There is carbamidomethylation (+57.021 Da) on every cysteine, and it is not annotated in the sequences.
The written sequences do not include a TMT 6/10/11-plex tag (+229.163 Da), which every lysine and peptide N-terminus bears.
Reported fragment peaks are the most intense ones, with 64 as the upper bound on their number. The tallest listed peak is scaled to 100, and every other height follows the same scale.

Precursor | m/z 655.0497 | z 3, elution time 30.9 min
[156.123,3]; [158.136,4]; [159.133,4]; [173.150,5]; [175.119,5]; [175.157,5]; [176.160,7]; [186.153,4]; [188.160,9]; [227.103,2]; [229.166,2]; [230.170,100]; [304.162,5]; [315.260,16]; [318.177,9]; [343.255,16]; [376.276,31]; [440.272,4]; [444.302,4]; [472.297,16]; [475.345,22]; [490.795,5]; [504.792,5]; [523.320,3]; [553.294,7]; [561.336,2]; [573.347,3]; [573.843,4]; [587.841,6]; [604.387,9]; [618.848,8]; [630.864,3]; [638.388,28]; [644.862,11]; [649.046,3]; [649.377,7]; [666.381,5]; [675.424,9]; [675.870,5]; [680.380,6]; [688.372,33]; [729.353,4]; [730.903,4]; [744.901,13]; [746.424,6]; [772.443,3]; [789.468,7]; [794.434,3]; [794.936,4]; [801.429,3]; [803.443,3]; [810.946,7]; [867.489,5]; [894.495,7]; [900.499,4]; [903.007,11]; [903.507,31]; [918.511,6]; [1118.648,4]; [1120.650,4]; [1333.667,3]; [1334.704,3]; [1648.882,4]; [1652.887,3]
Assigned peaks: 230.170: whole tag; 315.260: a1; 343.255: b1; 376.276: y1; 444.302: a2; 472.297: b2; 475.345: y2; 523.320: b5^2; 573.347: b3; 587.841: b6^2; 604.387: y3; 638.388: y7^2; 644.862: b7^2; 649.046: parent-H2O^3; 649.377: parent-NH3^3; 675.424: y4; 680.380: b8^2; 688.372: b4; 744.901: b9^2; 746.424: y9^2; 772.443: y5-NH3; 789.468: y5; 794.434: b10^2; 794.936: b10^2 13C; 810.946: y10^2; 900.499: y6-H2O; 918.511: y6
Interpretation: IETDKENAEVK (confidence 99%)
Elemental formula: C77[13C]12H150N17[15N]3O28; Calculated mass: 1962.1242 Da; Bonds covered: 10 of 10; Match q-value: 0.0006; Protein match: Kinectin (Ktn1, Q61595); Location: 276-286; Observed mass: 1962.127 Da

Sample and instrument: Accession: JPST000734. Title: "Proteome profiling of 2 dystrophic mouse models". The sample under study is from Mus musculus. Recorded for this sample: strain: C57BL/6 background; material: tibialis anterior muscle; health: mixed: healthy and Duchenne muscular dystrophy models; time: 16 weeks of age; multiplexed genotypes: wild type, mdx, mdx52 (3 mice each); fraction: IEF fraction 45. Enzyme used for proteolysis: trypsin. Mass spectrometer: Q Exactive. Fragmentation method: HCD.